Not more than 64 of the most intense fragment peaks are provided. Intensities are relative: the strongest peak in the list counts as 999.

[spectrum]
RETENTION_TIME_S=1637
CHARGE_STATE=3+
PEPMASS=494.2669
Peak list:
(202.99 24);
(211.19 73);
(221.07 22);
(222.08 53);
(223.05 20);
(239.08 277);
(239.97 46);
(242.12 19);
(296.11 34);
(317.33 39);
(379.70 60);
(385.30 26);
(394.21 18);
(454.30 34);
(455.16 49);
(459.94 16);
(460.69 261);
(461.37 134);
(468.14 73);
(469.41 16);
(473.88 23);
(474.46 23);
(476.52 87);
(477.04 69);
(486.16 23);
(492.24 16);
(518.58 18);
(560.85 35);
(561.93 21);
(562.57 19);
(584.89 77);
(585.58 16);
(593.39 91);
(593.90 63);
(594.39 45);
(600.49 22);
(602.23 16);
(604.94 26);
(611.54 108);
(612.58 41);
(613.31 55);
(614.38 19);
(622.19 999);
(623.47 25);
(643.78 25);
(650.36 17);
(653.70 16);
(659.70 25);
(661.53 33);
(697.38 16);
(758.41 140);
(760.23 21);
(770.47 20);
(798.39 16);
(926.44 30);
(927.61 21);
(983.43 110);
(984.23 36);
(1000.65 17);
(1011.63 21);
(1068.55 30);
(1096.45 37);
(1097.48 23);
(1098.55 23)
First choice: THGPGDRTLTQGLK
Confidence in the match: very high, 99%
Modified residues: none
Elemental formula: C62H105N21O21
Matched intensity: 49%
Cleavages seen: 5 of 13
Precursor neutral mass: 1479.779 Da
Stretches of unproven order: P4-Q11, L13-K14
Matched peaks: a2 211.19 | b2-H2O 221.07 | b2 239.08 | b3 296.11 | y3 317.33 | y13+++ 460.69 | y11++ 593.39 | b12++ 611.54 | y12++ 622.19

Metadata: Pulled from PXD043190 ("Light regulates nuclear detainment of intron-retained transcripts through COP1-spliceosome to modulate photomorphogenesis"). Derived from Arabidopsis thaliana. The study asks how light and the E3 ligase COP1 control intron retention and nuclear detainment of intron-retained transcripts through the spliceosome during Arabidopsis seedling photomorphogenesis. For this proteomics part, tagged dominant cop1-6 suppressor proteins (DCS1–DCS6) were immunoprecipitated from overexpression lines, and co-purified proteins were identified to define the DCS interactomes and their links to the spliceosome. Sample conditions: genotype: DCS5 overexpression (YFP tag); treatment: immunoprecipitation bait DCS5 (YFP tag). The peptides come from proteins digested with trypsin. Mass spectrometer Orbitrap Fusion, fragmentation HCD. The fragment scans are low resolution (about ±0.5 m/z).